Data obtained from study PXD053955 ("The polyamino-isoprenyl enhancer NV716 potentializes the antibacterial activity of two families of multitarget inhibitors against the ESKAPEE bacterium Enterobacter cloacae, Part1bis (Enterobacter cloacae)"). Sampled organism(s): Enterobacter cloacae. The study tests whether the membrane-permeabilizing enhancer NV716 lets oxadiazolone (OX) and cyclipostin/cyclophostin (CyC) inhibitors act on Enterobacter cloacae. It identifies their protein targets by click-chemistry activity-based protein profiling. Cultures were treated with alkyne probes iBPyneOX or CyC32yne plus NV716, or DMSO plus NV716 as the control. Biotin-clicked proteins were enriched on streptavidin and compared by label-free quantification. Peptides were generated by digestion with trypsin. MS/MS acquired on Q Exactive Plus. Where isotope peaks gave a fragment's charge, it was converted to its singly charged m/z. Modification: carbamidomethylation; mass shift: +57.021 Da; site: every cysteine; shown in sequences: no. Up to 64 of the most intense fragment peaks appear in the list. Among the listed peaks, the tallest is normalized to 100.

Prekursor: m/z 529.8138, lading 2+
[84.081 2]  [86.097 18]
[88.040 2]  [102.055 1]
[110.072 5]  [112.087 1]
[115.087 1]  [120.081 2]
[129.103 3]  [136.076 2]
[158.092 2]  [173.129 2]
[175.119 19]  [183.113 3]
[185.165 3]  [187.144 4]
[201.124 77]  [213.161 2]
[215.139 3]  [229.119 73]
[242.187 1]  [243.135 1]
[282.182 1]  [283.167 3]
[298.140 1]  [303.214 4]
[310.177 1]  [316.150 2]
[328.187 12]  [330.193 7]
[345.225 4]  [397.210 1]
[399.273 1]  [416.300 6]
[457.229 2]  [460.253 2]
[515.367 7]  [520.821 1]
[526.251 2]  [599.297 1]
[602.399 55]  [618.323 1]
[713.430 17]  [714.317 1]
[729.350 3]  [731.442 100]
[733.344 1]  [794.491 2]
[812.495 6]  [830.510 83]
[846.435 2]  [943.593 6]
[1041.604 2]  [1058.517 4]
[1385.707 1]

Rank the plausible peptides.
DLVESVLKR - almost certain

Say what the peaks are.
y1 = 175.119 | y2 = 303.214 | y3 = 416.300 | y4 = 515.367 | y5 = 602.399 | y6 = 731.442 | y7 = 830.510 | y8 = 943.593 | b2 = 229.119 | b3 = 328.187 | b4 = 457.229 | y1-NH3 = 158.092 | y3-NH3 = 399.273 | y6-H2O = 713.430 | y7-H2O = 812.495 | b3-H2O = 310.177 | b5-H2O = 526.251 | a1 = 88.040 | a2 = 201.124 | int(LV-CO) = 185.165 | int(LV) = 213.161 | int(LK) = 242.187 | int(VES-H2O) = 298.140 | int(VES) = 316.150 | Imm-K-NH3 = 84.081 | Imm-L/I = 86.097 | Imm-E = 102.055 | Imm-R-NH3 = 112.087

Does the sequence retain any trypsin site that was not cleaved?
Yes, 1; the enzyme did not cut after K8.